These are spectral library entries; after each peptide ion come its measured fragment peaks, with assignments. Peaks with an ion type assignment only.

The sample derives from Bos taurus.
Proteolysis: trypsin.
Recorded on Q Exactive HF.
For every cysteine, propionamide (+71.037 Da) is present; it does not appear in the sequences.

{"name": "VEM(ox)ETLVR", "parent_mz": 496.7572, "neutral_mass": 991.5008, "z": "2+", "peaks": {"764.395": [14, "y6"], "700.399": [15, "y6-CH4SO"], "617.359": [18, "y5"], "274.186": [10, "y2"], "229.118": [30, "b2"], "201.123": [71, "a2"], "175.119": [43, "y1"], "102.055": [17, "imm E"], "86.097": [97, "imm L/I"], "84.045": [22, "imm E-H2O"], "74.061": [16, "imm T"], "72.081": [100, "imm V"]}}
ID confidence: 99%

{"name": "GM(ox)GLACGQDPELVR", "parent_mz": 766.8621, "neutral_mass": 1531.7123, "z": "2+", "peaks": {"1328.672": [14, "y12"], "1158.556": [66, "y10"], "1087.513": [66, "y9"], "913.470": [67, "y8"], "856.448": [26, "y7"], "738.364": [8, "y13^2+"], "728.398": [16, "y6"], "613.368": [100, "y5"], "544.262": [10, "y9^2+"], "475.160": [9, "internal CGQD"], "446.205": [14, "b5"], "418.212": [18, "a5"], "387.270": [7, "y3"], "382.206": [13, "b5-CH4SO"], "375.171": [17, "b4"], "347.174": [27, "a4"], "274.189": [11, "y2"], "262.086": [47, "b3"], "205.065": [29, "b2"], "175.119": [29, "y1"]}}
ID confidence: 99%